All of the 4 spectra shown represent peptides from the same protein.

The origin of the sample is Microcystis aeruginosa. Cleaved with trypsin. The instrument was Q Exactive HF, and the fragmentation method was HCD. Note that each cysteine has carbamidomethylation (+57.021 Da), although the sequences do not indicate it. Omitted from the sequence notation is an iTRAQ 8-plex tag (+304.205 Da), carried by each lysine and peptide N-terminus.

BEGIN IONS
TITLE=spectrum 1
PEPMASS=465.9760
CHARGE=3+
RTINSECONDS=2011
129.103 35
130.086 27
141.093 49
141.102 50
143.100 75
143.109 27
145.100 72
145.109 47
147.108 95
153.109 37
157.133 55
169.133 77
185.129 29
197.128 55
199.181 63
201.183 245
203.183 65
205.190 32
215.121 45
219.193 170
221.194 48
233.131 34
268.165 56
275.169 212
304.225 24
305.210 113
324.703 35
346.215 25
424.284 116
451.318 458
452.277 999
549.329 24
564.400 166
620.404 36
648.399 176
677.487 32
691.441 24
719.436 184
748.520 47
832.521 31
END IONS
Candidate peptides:
- FPVALIK (0.99)
Matched peaks: {"451.318": "y1+", "564.400": "y2+", "677.487": "y3+", "748.520": "y4+", "452.277": "b1+", "549.329": "b2+", "648.399": "b3+", "719.436": "b4+", "832.521": "b5+", "424.284": "a1+", "620.404": "a3+", "691.441": "a4+", "157.133": "internal AL-CO", "169.133": "internal PV-CO", "185.129": "internal AL", "197.128": "internal PV", "268.165": "internal PVA", "305.210": "whole tag"}

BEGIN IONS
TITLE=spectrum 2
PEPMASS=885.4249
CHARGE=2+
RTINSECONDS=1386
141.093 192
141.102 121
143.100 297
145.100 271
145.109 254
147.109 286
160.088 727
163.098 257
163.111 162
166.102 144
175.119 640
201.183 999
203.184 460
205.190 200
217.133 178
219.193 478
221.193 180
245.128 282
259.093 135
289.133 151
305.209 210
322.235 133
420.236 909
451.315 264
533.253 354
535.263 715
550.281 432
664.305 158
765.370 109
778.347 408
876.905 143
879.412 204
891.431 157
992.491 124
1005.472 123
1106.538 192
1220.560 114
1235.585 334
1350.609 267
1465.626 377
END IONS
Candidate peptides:
- DDENINSQPFMR (0.99)
Matched peaks: {"175.119": "y1+", "550.281": "y4+", "765.370": "y6+", "879.412": "y7+", "992.491": "y8+", "1106.538": "y9+", "1235.585": "y10+", "1350.609": "y11+", "420.236": "b1+", "535.263": "b2+", "664.305": "b3+", "778.347": "b4+", "891.431": "b5+", "1005.472": "b6+", "1220.560": "b8+", "289.133": "y2-NH3+", "533.253": "y4-NH3+", "876.905": "p-NH3++", "217.133": "internal PF-CO", "245.128": "internal PF", "305.209": "whole tag"}

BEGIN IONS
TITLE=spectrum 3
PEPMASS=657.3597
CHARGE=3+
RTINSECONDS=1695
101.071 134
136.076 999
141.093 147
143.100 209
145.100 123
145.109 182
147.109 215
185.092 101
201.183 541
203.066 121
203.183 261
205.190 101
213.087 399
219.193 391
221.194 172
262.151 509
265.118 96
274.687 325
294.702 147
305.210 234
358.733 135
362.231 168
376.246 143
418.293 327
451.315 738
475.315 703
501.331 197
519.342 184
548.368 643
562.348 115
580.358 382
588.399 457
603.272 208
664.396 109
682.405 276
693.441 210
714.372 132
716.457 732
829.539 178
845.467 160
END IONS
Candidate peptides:
- LTYYTPDYTPK (0.99)
Matched peaks: {"451.315": "y1+", "548.368": "y2+", "274.687": "y2++", "418.293": "b1+", "519.342": "b2+", "682.405": "b3+", "845.467": "b4+", "501.331": "b2-H2O+", "664.396": "b3-H2O+", "136.076": "Y immonium", "305.210": "whole tag"}

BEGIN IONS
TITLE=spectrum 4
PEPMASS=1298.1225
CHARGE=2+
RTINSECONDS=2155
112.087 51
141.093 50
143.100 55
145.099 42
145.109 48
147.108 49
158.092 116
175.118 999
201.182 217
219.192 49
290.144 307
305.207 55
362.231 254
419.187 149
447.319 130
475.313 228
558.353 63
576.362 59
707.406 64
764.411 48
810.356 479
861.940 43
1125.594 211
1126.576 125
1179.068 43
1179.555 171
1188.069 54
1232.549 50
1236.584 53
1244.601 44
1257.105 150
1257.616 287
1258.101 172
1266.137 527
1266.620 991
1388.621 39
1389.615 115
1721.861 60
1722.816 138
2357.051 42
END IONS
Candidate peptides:
- GITMGFVDLM(ox)REDYVEEDR (0.99)
Matched peaks: {"175.118": "y1+", "290.144": "y2+", "419.187": "y3+", "810.356": "y6+", "362.231": "b1+", "475.313": "b2+", "576.362": "b3+", "707.406": "b4+", "1125.594": "b8+", "158.092": "y1-NH3+", "558.353": "b3-H2O+", "447.319": "a2+", "112.087": "R-NH3 immonium"}

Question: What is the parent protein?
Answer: Ribulose bisphosphate carboxylase large chain (cbbL, B0JVL8).

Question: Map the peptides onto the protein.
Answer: LTYYTPDYTPK (18-28), FPVALIK (136-142), DDENINSQPFMR (198-209), GITMGFVDLMREDYVEEDR (336-354).

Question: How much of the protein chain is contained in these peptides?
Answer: The covered part amounts to 49 of 471 residues (10%).